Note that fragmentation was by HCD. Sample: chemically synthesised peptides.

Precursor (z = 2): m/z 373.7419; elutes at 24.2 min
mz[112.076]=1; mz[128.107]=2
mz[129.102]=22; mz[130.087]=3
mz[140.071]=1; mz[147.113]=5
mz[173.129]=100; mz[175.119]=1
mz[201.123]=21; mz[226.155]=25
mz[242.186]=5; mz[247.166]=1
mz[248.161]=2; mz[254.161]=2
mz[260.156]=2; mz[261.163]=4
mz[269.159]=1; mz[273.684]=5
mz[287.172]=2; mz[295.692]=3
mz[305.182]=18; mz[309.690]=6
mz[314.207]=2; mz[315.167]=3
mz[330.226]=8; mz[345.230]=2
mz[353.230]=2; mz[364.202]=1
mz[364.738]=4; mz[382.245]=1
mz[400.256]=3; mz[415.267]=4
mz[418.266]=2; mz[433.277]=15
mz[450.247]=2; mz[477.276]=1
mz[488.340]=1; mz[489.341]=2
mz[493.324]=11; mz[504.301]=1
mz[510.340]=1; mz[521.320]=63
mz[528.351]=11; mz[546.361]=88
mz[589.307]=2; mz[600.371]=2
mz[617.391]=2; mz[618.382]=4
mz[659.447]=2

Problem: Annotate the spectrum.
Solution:
y1-18	129.10
y1-17	130.09
y1	147.11
a2	173.13
b2	201.12
internal LK	242.19
y2	248.16
y5(2+)	273.68
y3-18	287.17
y3	305.18
b3	314.21
y6(2+)	330.23
prec-18(2+)	364.74
internal LKGT	400.26
y4-18	415.27
y4	433.28
y5-18	528.35
y5	546.36
b6	600.37
y6	659.45

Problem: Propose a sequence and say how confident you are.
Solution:
* SILKGTK [very strong]

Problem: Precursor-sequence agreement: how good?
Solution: Error -0.7 ppm vs. calculated m/z 373.7422.

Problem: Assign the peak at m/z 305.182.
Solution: m/z 305.182 represents y3, namely the last 3 residues (GTK), charge 1+.

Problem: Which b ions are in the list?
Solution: b2, b3 and b6.